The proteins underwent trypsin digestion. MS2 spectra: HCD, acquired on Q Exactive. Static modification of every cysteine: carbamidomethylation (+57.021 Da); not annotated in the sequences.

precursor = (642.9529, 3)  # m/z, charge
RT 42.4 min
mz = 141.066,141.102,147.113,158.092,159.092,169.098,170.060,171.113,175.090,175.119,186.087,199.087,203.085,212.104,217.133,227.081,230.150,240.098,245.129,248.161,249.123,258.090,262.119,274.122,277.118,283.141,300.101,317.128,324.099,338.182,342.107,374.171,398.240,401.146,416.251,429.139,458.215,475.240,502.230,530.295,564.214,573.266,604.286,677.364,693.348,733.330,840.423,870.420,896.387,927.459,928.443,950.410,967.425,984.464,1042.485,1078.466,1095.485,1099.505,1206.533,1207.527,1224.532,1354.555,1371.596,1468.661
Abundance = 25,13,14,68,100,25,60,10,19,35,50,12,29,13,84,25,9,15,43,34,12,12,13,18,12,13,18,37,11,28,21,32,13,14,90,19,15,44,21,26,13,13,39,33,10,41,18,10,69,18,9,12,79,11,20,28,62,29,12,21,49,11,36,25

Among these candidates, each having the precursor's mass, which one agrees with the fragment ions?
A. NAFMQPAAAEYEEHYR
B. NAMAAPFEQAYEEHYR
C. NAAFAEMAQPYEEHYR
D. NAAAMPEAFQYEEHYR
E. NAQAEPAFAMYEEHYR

Option B, NAMAAPFEQAYEEHYR. b and y ions matched: 7 for A, 13 for B, 7 for C, 9 for D and 7 for E.

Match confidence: near certain
Peak identities: 141.102 -> AP-CO internal, 158.092 -> a2+, 169.098 -> AP internal, 175.090 -> AM-CO internal, 175.119 -> y1+, 186.087 -> b2+, 203.085 -> AM internal, 217.133 -> PF-CO internal, 245.129 -> PF internal, 249.123 -> FE-CO internal, 274.122 -> AMA internal, 277.118 -> FE internal, 300.101 -> b3-NH3+, 317.128 -> b3+, 338.182 -> y2+, 374.171 -> PFE internal, 458.215 -> y3-NH3+, 475.240 -> y3+, 502.230 -> PFEQ internal, 573.266 -> PFEQA internal, 604.286 -> y4+, 733.330 -> y5+, 896.387 -> y6+, 950.410 -> y7-NH3+, 967.425 -> y7+, 1078.466 -> y8-NH3+, 1095.485 -> y8+, 1224.532 -> y9+, 1371.596 -> y10+, 1468.661 -> y11+